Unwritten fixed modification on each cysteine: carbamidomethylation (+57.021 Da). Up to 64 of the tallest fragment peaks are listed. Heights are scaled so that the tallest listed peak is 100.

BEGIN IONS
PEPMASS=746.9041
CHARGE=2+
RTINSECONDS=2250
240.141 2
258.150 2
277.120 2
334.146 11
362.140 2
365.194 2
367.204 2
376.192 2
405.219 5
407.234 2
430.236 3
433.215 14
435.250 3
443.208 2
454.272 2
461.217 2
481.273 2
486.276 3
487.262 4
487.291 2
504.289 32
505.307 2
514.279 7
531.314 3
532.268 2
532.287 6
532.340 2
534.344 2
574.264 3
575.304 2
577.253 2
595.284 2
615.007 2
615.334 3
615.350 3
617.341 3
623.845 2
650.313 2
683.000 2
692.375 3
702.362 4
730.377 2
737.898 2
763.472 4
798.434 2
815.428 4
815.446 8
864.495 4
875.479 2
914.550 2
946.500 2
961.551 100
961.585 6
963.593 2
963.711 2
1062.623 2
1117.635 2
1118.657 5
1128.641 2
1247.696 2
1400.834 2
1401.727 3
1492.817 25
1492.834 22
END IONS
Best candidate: VFEGVPTPYDKIK, probability 0.99
Formula: C71H109N15O20
Precursor error: -2.5 ppm
Matched intensity: 61%
Backbone bonds with an ion: 6 of 12
Stretches of unproven order: V1-F2, P8-K13
Peak labels: y8+ 961.551 | a5+ 504.289 | precursor+ 1492.817 | b4+ 433.215 | int FEG 334.146 | b5-H2O+ 514.279 | b5+ 532.287 | a4+ 405.219 | y7+ 864.495 | int PYDKI 617.341 | y11-NH3++ 615.334 | b3+ 376.192 | precursor-H2O++ 737.898 | b7+ 730.377 | y8++ 481.273 | y10+ 1117.635 | y11++ 623.845

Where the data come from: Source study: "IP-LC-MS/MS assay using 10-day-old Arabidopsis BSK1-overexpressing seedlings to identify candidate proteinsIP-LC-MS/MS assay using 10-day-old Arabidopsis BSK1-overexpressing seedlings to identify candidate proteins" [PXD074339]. Sample from Arabidopsis thaliana. Recorded for this sample: material: seedlings; time: 10 days; extract: anti-GFP immunoprecipitation. Proteolytic enzyme: trypsin. Fragmentation: CID; instrument: timsTOF Pro.